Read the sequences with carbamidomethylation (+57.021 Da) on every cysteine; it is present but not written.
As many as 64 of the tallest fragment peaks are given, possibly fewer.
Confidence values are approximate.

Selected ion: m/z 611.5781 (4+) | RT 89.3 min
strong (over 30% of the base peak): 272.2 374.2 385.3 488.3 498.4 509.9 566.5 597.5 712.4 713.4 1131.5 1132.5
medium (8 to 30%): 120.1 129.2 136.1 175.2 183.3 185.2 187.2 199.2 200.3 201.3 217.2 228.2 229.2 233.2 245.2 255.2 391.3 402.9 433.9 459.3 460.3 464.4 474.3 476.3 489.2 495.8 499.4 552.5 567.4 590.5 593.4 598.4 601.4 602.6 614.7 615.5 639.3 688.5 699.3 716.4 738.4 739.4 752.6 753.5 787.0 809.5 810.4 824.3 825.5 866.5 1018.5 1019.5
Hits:
1) TLHLAHNCAIPFENLDVLLPR	0.99
Mods: only the fixed ones | Intensity explained: 56% | Observed mass: 2442.283 Da | Order not shown by the fragments: T1-L4, A5-C8, E13-N14
Matched peaks:
498.4: y4
712.4: y6
509.9: b9^2+
566.5: b10^2+
1131.5: b10
597.5: y5
385.3: y3
1132.5: b10 isotope
272.2: y2
499.4: y4 isotope
474.3: b8^2+
1018.5: b9
187.2: a2
255.2: y2-17
120.1: Imm-F
688.5: b12^2+
175.2: y1
598.4: y5 isotope
614.7: b11^2+
866.5: b15^2+
825.5: y7
1019.5: b9 isotope
233.2: b4^2+

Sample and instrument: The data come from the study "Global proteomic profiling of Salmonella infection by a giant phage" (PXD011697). Organism: Salmonella phage SPN3US. Protein cleavage by trypsin. Note that the instrument was Orbitrap Fusion Lumos. Fragment tolerance: 0.5 m/z.